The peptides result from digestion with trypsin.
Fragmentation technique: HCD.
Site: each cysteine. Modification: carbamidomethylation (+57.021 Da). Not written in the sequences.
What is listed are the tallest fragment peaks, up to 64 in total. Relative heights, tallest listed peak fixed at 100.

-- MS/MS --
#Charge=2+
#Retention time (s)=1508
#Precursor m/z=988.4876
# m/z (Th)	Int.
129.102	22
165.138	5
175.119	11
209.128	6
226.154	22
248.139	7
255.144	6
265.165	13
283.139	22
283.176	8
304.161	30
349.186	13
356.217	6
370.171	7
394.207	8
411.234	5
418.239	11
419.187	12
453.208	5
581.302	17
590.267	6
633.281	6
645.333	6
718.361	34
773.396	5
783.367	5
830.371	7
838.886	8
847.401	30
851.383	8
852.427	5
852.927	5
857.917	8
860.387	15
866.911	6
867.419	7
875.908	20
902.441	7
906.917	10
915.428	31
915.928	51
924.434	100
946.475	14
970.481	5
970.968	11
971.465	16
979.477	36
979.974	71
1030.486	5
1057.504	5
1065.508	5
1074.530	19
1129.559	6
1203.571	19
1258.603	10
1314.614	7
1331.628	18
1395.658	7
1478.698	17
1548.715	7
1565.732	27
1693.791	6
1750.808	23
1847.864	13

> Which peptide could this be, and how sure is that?
KPGQSFQEQVEHYRDK (confidence 99%)

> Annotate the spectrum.
- y3, 418.239
- y4, 581.302
- y5, 718.361
- y6, 847.401
- y7, 946.475
- y8, 1074.530
- y9, 1203.571
- y10, 1331.628
- y11, 1478.698
- y12, 1565.732
- y12(2+), 783.367
- y13, 1693.791
- y14, 1750.808
- y14(2+), 875.908
- y15, 1847.864
- y15(2+), 924.434
- b2, 226.154
- b3, 283.176
- b4, 411.234
- b6, 645.333
- b7, 773.396
- b8, 902.441
- b9, 1030.486
- b10, 1129.559
- b11, 1258.603
- b12, 1395.658
- b14(2+), 857.917
- b15(2+), 915.428
- y1-18, 129.102
- y6-17, 830.371
- y8-17, 1057.504
- y10-17, 1314.614
- y12-17, 1548.715
- y13-17(2+), 838.886
- y14-18(2+), 866.911
- y15-17(2+), 915.928
- b2-17, 209.128
- b3-18, 265.165
- b4-17, 394.207
- b15-17(2+), 906.917
- p-18(2+), 979.477
- p-17(2+), 979.974
- int PGQ, 283.139
- int PGQS, 370.171
- y14-18(2+) iso1, 867.419